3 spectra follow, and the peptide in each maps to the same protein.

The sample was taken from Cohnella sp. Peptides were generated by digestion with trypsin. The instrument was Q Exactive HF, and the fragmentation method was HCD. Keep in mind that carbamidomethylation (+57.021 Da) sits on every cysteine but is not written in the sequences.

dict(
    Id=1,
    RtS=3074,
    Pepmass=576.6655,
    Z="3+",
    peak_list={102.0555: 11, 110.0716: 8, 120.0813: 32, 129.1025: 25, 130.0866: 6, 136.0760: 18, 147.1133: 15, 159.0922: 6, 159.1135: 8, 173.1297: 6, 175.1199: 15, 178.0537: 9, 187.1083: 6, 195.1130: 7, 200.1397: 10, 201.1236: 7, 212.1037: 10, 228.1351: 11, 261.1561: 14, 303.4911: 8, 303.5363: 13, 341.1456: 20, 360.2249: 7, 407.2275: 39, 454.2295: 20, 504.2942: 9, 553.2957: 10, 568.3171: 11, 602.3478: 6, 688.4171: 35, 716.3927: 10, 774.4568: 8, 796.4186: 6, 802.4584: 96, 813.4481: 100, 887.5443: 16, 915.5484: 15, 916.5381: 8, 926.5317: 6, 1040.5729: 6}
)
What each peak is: 147.1133 y1 +K; 261.1561 y2 +N; 360.2249 y3 +V; 602.3478 y5 +EL; 716.3927 y6 +N; 813.4481 y7 +P; 407.2275 y7^2; 926.5317 y8 +I; 1040.5729 y9 +N; 504.2942 b4; 688.4171 b6 +AI; 802.4584 b7 +N; 915.5484 b8 +I; 129.1025 y1-H2O; 130.0866 y1-NH3; 796.4186 y7-NH3; 887.5443 a8; 200.1397 internal IN-CO; 212.1037 internal PN; 228.1351 internal IN; 341.1456 internal PNE; 454.2295 internal IPNE; 553.2957 internal PNELV; 102.0555 imm. E; 136.0760 imm. Y
Ranked matches:
#1 RIAYAINIPNELVNK, firm

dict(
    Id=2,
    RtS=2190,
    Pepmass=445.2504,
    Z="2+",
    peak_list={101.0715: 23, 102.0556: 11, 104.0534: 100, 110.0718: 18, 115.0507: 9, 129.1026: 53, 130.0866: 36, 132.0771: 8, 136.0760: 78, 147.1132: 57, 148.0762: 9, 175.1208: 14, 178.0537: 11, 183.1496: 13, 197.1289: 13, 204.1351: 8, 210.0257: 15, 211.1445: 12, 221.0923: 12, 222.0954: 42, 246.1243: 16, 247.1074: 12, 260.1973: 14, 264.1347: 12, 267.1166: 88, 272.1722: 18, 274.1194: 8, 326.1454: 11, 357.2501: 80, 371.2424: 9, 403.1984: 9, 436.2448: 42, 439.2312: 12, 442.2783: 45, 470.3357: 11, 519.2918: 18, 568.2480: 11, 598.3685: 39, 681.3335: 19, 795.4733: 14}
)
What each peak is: 175.1208 y1 +R; 272.1722 y2 +P; 371.2424 y3 +V; 442.2783 y4 +A; 598.3685 y6 +GV; 274.1194 b2-H2O; 101.0715 a1; 264.1347 a2; 436.2448 p-H2O^2; 136.0760 imm. Y
Ranked matches:
#1 QYGVAVPR, firm

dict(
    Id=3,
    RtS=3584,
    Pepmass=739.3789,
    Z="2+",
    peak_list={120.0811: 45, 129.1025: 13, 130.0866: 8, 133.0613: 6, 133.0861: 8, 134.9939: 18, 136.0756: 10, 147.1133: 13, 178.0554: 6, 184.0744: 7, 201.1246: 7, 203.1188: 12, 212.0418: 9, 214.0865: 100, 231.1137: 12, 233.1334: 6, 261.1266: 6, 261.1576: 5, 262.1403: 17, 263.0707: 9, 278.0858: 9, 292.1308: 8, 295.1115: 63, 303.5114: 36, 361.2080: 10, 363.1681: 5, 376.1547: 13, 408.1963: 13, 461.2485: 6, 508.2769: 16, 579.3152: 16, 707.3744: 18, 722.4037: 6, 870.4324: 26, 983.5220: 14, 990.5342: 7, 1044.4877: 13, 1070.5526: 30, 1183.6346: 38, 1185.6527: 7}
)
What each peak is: 147.1133 y1 +K; 262.1403 y2 +D; 361.2080 y3 +V; 508.2769 y4 +F; 579.3152 y5 +A; 707.3744 y6 +Q; 870.4324 y7 +Y; 983.5220 y8 +L; 1070.5526 y9 +S; 1183.6346 y10 +L; 295.1115 b2 +FM[Oxidation]; 408.1963 b3 +L; 129.1025 y1-H2O; 130.0866 y1-NH3; 231.1137 b2-CH4SO; 201.1246 internal LS; 233.1334 internal M[Oxidation]L-CO; 261.1266 internal M[Oxidation]L; 292.1308 internal YQ; 363.1681 internal YQA; 120.0811 imm. F; 136.0756 imm. Y
Ranked matches:
#1 FM[Oxidation]LSLYQAFVDK, firm

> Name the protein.
Succinate--CoA ligase [ADP-forming] subunit beta (sucC, A0ABT6THP0, Cohnella hashimotonis).

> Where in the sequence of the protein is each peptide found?
QYGVAVPR (14-21), RIAYAINIPNELVNK (162-176), FMLSLYQAFVDK (180-191).

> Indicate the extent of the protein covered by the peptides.
Coverage: 35 of 386 residues, 9%.